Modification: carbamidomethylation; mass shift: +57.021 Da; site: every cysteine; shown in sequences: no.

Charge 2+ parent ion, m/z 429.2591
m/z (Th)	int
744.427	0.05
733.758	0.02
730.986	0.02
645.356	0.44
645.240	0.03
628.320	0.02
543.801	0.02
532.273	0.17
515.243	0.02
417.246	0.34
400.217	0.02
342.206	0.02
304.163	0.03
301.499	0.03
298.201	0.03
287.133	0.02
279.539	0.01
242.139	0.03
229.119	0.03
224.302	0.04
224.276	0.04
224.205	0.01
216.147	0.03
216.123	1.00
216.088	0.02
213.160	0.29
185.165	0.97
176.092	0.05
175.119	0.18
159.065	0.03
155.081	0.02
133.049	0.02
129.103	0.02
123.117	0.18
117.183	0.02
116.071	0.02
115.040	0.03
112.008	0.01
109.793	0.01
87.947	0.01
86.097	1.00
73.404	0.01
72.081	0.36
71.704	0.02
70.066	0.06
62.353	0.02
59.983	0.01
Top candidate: LVLDLER - good, 90%; alternatively LVIDLER - speculative, 5%
The sequence fits with Ile and with Leu.
Modified residues: none
Elemental formula: C38H68N10O12
Monoisotopic mass: 856.5018 Da
Explained intensity: 68%
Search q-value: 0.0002
Protein match: Transcriptional regulator BldD (bldD, A0ABY6I274)
Taxon: Streptomyces peucetius
Peak labels (first sequence):
- L/I immonium, 86.10
- a_2, 185.17
- y_5, 645.36
- V immonium, 72.08
- y_3, 417.25
- b_2, 213.16
- y_1, 175.12
- y_4, 532.27
- y_6, 744.43
- int. LD, 229.12
- y_2, 304.16
- y_4-17, 515.24
- y_3-17, 400.22
- y_2-17, 287.13
- int. LDL, 342.21

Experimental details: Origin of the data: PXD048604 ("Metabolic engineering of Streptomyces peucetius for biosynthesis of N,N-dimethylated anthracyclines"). The sample is from Streptomyces peucetius subsp. caesius. Protease for the digest: trypsin. The spectra come from Q Exactive HF, and fragmentation was by HCD.